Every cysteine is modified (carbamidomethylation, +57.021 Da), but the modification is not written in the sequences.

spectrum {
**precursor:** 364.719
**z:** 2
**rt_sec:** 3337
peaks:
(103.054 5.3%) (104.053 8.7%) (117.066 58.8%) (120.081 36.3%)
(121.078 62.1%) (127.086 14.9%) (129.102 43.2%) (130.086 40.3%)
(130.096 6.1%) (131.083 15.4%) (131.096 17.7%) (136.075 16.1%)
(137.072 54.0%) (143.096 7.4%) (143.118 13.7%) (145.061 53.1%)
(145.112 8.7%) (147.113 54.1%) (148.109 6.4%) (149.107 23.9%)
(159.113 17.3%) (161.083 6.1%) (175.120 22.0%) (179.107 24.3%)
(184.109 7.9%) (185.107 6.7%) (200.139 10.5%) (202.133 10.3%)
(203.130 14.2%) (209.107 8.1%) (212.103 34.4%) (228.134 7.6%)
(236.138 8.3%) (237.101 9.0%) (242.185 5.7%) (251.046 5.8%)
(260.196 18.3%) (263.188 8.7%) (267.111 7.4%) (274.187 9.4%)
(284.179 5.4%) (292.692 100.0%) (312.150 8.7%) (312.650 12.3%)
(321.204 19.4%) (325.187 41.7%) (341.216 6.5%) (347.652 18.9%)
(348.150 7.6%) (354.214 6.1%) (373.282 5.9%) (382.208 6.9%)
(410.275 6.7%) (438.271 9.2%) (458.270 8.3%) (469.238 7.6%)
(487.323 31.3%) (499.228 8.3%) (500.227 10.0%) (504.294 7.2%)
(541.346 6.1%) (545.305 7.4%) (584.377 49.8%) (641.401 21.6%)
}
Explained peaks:
mz,ion
147.113,y1
260.196,y2
373.282,y3
487.323,y4
584.377,y5
292.692,y5(2+)
641.401,y6
321.204,y6(2+)
145.061,b2
469.238,b5
129.102,y1-H2O
130.086,y1-NH3
242.185,y2-H2O
284.179,y5-NH3(2+)
117.066,a2
325.187,PNL internal
341.216,NLL internal
382.208,GPNL internal
438.271,PNLL internal
Likeliest peptide: SGPNLLK
Confidence: 99%
Calculated monoisotopic mass: 727.4228 Da
Share of listed intensity explained: 48%
Backbone bonds with an ion: 6 of 6
Precursor neutral mass: 727.423 Da

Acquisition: Sampled organism(s): Physcomitrium patens. Sample details: material: protonema; treatment: low light; mixed genotypes: wild type background (plastid roGFP2 sensor line) and gr1 knockout. Digestion of the proteins employed trypsin. Instrument and fragmentation method: Q Exactive, HCD.